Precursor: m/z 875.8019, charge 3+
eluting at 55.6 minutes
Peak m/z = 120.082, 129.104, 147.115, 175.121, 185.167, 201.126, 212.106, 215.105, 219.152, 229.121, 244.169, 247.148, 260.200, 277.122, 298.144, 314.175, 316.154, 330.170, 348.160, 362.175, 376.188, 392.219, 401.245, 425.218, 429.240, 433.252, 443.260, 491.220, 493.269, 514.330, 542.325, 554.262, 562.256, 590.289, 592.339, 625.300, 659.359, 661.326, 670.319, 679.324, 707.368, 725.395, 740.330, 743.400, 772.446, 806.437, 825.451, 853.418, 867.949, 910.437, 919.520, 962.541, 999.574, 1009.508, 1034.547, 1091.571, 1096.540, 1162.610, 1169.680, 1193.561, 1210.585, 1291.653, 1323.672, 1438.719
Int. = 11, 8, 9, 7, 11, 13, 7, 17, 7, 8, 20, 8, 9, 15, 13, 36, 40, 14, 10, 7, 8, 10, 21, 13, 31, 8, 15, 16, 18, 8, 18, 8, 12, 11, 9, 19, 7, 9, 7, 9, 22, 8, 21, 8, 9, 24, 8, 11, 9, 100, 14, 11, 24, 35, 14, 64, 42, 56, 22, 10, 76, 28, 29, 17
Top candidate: NPDLADKDTTASQVGIGAVIFHDLK
Chance of being right: 0.90
Other possibilities: nothing close
Chemical formula: C115H185N31O39; Calculated monoisotopic mass: 2624.3446 Da; Precursor error: +14.9 ppm; Cleavages seen: 8 of 24; Source protein: Arginine--tRNA ligase (argS, A0AAW9K761); Organism: Carnobacterium maltaromaticum
Ion assignments: y1 (147.115); y2 (260.200); y5 (659.359); y6 (772.446); y9 (999.574); y11 (1169.680); b2 (212.106); b13^2 (679.324); y1-H2O (129.104); b13-H2O^2 (670.319); imm. F (120.082)
Likely also present: VDVFEAGDIVDVTGTSK, 2+, precursor 876.45. Ions: b2 (215.105); b3 (314.175); y4 (392.219); y5 (493.269); b5 (590.289); y6 (592.339); b6 (661.326); y7 (707.368); y8 (806.437); y9 (919.520); y10 (1034.547); y11 (1091.571); y12 (1162.610); y13 (1291.653); y14 (1438.719)

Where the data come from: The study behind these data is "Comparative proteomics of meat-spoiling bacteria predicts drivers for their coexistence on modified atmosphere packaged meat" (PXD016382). The sample: material: bacterial cells; medium: meat simulation medium; time: exponential growth phase. The protease here was trypsin. Instrument: Q Exactive HF-X, HCD.